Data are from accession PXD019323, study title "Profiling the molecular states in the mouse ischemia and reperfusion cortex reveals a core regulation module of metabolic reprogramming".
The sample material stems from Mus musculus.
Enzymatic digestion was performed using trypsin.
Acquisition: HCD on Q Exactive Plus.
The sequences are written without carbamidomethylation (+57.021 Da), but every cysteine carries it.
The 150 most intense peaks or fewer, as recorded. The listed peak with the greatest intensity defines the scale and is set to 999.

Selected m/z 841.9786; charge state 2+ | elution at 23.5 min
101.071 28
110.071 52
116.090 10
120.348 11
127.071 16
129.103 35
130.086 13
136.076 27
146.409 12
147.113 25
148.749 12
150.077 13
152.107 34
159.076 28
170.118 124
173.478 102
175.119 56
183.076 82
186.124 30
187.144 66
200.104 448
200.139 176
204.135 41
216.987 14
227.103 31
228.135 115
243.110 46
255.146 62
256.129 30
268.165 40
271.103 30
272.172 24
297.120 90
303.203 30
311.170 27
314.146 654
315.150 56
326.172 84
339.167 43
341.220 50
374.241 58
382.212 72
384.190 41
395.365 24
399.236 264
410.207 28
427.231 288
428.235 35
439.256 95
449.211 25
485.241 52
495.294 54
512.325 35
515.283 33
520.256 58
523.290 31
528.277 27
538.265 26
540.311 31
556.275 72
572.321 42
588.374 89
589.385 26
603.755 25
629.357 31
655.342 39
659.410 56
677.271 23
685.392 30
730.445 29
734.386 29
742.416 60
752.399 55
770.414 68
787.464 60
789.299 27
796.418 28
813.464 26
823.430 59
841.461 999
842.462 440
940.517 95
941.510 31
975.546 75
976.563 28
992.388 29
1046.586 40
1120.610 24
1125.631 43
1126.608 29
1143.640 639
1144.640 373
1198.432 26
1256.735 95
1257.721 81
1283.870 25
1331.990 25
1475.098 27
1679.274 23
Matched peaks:
101.07,Q immonium
129.10,y1-H2O+
130.09,y1-NH3+
147.11,y1+
159.08,int AS
183.08,b2-NH3+
186.12,y2-H2O+
200.10,b2+
200.14,int NI-CO
204.14,y2+
228.14,int NI
243.11,int QN
256.13,int PAS
297.12,b3-NH3+
303.20,y3+
314.15,b3+
315.15,b3+ isotope
341.22,int NII
374.24,y4+
399.24,a4+
410.21,b4-NH3+
427.23,b4+
428.24,b4+ isotope
515.28,y11-NH3++
523.29,b5-NH3+
540.31,b5+
572.32,y12++
588.37,y5+
659.41,y6+
730.45,y7+
787.46,y8+
975.55,y10+
1046.59,y11+
1125.63,y12-H2O+
1126.61,y12-NH3+
1143.64,y12+
1144.64,y12+ isotope
1256.74,y13+
Top hit: AQNIIPASTGAAK(hib)AVGK - 90%
Modified residues: hydroxyisobutyrylation on K13
Elemental formula: C73H127N21O24
Calculated monoisotopic mass: 1681.9363 Da
Error: +3.8 ppm
Matched intensity: 53%
Bonds covered: 14 of 16
Measured neutral mass: 1681.943 Da